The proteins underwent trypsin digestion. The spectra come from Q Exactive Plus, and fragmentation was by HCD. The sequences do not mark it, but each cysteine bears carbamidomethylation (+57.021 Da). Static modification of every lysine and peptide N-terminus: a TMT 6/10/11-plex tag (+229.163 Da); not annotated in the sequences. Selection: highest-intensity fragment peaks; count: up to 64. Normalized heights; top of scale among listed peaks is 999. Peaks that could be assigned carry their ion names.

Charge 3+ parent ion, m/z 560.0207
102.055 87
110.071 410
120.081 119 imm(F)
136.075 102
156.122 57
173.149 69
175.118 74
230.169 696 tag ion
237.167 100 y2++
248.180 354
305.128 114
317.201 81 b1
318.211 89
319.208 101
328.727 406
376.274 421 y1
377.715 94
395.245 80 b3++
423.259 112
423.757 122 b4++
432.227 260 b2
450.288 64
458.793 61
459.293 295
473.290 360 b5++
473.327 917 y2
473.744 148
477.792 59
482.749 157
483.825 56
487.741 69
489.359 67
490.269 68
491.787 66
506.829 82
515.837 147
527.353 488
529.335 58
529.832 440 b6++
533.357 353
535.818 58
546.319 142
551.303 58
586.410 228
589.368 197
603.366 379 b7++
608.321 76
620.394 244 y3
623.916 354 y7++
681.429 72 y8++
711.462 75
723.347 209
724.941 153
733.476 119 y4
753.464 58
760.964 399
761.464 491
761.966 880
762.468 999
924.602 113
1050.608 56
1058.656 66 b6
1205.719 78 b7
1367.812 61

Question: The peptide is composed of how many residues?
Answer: 9 residues in total.

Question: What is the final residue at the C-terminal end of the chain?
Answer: Lysine (K).

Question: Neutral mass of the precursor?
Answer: The value is 1677.040 Da, the product of (m/z − 1.00728) and 3.

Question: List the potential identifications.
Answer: SDKGVLFPK [high, 99%]

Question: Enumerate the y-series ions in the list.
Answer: y1, y2, y3, y4, y7 and y8.

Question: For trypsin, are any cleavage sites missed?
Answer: It contains 1, located after K3.

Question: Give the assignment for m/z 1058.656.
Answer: Identity of m/z 1058.656: b6 - the first 6 residues (SDKGVL), charge 1+.

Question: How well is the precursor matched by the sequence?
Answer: The m/z should be 560.0217 in theory, so the error is -1.8 ppm.